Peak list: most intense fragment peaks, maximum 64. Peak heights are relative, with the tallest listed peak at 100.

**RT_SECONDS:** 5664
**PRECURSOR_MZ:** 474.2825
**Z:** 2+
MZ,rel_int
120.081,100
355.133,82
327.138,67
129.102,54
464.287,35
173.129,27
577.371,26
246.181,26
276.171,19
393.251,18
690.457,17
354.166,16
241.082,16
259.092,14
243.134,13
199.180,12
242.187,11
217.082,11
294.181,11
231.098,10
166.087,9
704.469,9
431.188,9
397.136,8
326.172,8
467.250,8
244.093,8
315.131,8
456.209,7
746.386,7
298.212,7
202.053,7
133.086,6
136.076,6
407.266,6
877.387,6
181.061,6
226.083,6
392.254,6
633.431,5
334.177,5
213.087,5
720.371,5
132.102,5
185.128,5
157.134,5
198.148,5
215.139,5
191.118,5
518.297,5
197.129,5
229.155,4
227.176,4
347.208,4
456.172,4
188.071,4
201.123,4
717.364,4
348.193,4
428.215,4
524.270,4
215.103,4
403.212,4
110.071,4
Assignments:
- 166.087: y1
- 294.181: y2
- 407.266: y3
- 633.431: y5
- 704.469: y6
- 244.093: b2
- 315.131: b3
- 428.215: b4
- 276.171: y2-H2O
- 226.083: b2-H2O
- 524.270: b5-NH3
- 298.212: internal ALI
- 120.081: immonium F
Candidates:
1. NEALILKF	high
Modified residues: none
Formula: C45H74N10O12
Calculated monoisotopic mass: 946.5488 Da
Precursor mass error: +1.8 ppm
Bonds covered: 6 of 7
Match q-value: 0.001
From protein: Methionyl-tRNA formyltransferase, mitochondrial (MTFMT, Q96DP5)
Residues: 131-138
Species: Homo sapiens
Precursor neutral mass: 946.550 Da
Residues whose order the peaks leave open: N1-E2

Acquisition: The material is from Homo sapiens. Recorded for this sample: material: primary tumor tissue (large intestine); clinical group: colorectal adenocarcinoma; extract: HLA class I peptides (W6/32 immunoprecipitation). No digest: the peptides were measured without adding a protease. The spectra were recorded on Orbitrap Ascend.